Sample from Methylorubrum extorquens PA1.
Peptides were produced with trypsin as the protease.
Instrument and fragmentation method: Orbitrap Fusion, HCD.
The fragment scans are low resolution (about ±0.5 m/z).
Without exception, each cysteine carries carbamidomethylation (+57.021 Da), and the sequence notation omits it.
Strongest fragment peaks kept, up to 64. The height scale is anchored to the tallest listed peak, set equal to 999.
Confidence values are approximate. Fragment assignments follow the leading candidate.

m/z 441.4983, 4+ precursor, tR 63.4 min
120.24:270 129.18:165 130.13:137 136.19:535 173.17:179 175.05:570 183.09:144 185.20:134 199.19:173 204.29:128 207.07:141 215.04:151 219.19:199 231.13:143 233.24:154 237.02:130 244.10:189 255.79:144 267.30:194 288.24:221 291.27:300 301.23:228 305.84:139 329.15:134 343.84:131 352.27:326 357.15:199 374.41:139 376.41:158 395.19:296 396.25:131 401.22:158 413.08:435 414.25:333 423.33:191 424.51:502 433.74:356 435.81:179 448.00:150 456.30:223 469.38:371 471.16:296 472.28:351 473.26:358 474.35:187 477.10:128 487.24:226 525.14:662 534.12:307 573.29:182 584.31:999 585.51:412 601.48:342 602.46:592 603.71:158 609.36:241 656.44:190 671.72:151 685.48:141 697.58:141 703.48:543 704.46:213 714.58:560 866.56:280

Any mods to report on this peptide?
No modification to report.

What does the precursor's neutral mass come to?
1761.964 Da, which is the difference m/z − 1.00728 multiplied by 4.

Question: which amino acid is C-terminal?
The residue is arginine (R).

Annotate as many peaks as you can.
y_1+ +R (175.05) | y_3+ +AK (374.41) | y_4+ +V (473.26) | y_5+ +E (602.46) | y_6+ +T (703.48) | y_6++ (352.27) | y_7+ +Y (866.56) | y_7++ (433.74) | y_8++ +A (469.38) | y_9++ +E (534.12) | b_2+ +KD (244.10) | b_3+ +L (357.15) | b_5+ +GG (471.16) | b_6+ +L (584.31) | b_7+ +I (697.58) | y_4-NH3+ (456.30) | y_6-H2O+ (685.48) | a_3+ (329.15) | Imm-Y (136.19) | y_6+ M+1 (704.46)

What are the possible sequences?
  KDLGGLIEAYTEVAKR: secure, 99%

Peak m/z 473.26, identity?
m/z: 473.26 | Ion: y_4+ | Description: the last 4 residues (VAKR), charge 1+

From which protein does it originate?
Phosphoribosylaminoimidazole-succinocarboxamide synthase (purC, B7L1X6), residues 230 to 245.

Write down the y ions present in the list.
y1, y3, y4, y5, y6, y7, y8 and y9.